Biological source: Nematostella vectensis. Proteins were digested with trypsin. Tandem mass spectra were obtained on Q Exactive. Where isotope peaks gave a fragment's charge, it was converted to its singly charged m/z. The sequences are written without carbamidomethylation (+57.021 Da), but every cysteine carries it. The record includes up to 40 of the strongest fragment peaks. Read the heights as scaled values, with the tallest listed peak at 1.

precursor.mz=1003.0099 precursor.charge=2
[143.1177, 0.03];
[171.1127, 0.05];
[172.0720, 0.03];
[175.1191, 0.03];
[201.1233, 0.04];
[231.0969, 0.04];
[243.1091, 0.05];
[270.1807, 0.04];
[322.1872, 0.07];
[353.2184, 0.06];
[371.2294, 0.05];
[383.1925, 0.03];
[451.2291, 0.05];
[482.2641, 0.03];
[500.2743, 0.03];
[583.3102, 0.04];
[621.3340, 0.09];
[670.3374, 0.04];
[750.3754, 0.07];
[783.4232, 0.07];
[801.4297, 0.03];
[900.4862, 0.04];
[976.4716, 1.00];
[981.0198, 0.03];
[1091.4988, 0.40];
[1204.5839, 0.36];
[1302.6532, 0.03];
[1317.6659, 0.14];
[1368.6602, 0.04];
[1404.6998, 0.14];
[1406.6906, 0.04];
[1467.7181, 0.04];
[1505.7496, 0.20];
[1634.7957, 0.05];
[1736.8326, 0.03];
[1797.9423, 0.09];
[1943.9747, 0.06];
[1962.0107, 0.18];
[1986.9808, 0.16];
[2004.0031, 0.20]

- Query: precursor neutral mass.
  Result 2004.005 Da; calc: (m/z − 1.00728) × 2.

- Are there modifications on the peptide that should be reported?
  No modification to report.

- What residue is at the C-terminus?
  Arginine, symbol R.

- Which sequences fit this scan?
  GLVTETSLLDPEEGIEFR (prob. 99%)

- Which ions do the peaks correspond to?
  143.12  a2+
171.11  b2+
175.12  y1+
201.12  int VT
231.10  int TE
270.18  b3+
322.19  y2+
353.22  b4-H2O+
371.23  b4+
451.23  y3+
482.26  b5-H2O+
500.27  b5+
583.31  b6-H2O+
621.33  y5+
670.34  b7-H2O+
750.38  y6+
783.42  b8-H2O+
801.43  b8+
976.47  y8+
1091.50  y9+
1204.58  y10+
1317.67  y11+
1404.70  y12+
1505.75  y13+
1634.80  y14+

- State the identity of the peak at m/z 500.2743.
  At m/z 500.2743: b5+, corresponding to the first 5 residues (GLVTE), charge 1+.

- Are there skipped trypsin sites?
  It has none.

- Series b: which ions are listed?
  b2, b3, b4, b5 and b8.

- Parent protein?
  Citrate synthase (NEMVEDRAFT_v1g82156, A7RI62), residues 46 to 63.